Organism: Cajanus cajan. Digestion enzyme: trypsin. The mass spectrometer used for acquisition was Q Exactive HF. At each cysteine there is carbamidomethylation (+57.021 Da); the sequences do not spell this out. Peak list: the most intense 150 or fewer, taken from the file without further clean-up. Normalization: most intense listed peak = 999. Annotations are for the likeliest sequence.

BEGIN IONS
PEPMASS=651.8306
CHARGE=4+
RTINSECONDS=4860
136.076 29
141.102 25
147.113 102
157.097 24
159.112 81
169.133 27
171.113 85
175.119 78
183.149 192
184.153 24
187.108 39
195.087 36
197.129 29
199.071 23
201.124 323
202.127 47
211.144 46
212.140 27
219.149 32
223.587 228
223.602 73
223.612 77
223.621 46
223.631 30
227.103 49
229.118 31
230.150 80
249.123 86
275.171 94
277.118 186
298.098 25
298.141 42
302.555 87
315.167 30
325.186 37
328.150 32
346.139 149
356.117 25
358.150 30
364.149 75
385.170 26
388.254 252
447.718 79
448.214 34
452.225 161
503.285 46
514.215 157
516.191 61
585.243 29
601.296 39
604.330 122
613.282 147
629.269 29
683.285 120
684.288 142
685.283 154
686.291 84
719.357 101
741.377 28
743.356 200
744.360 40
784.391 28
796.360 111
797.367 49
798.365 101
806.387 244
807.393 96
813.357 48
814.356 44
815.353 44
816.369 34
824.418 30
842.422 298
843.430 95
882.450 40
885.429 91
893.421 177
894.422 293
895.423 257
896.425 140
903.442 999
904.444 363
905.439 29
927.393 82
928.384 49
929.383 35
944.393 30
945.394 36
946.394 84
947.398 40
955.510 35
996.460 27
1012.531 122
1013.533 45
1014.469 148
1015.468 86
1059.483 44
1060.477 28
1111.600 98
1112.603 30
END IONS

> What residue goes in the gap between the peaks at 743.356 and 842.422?
The step is 99.066; valine (V) has residue mass 99.068 and matches it.

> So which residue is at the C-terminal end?
Lysine [K].

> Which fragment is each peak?
y(1) 147.113
internal-GV 157.097
internal-SV-CO 159.112
internal-IG 171.113
internal-SV 187.108
y(2)-NH3 201.124
y(2)-NH3 13C 202.127
b(2)-H2O 212.140
internal-PE 227.103
internal-EV 229.118
b(2) 230.150
internal-FE-CO 249.123
y(3) 275.171
internal-FE 277.118
internal-SVQ 315.167
internal-VQP 325.186
internal-PET 328.150
internal-FES-H2O 346.139
internal-FES 364.149
internal-PETG 385.170
y(4) 388.254
y(9)^2+ 452.225
y(5) 503.285
internal-PETGE 514.215
internal-PSDTD 516.191
y(6) 604.330
internal-PETGEV 613.282
y(7) 719.357
b(7) 743.356
b(7) 13C 744.360
y(8) 806.387
y(8) 13C 807.393
b(8)-H2O 824.418
b(8) 842.422
b(8) 13C 843.430
y(9)-H2O 885.429
y(9) 903.442
y(9) 13C 904.444
y(9) 13C2 905.439
b(9) 955.510
b(10) 1012.531
b(10) 13C 1013.533
y(10)-NH3 1014.469
y(10)-NH3 13C 1015.468
b(11) 1111.600
b(11) 13C 1112.603

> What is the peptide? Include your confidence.
TKPETGEVIGVFESVQPSDTDLGAK (0.99)

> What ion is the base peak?
Peak at m/z 903.442, assigned y(9): the last 9 residues (PSDTDLGAK), charge 1+.

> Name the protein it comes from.
Oxygen-evolving enhancer protein 1, chloroplastic (KK1_032942, A0A151RSK5), residues 229 to 253; number of other genes with the same peptide: 1.

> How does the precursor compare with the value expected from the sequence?
Theoretical m/z = 651.8314, thus error = -1.3 ppm.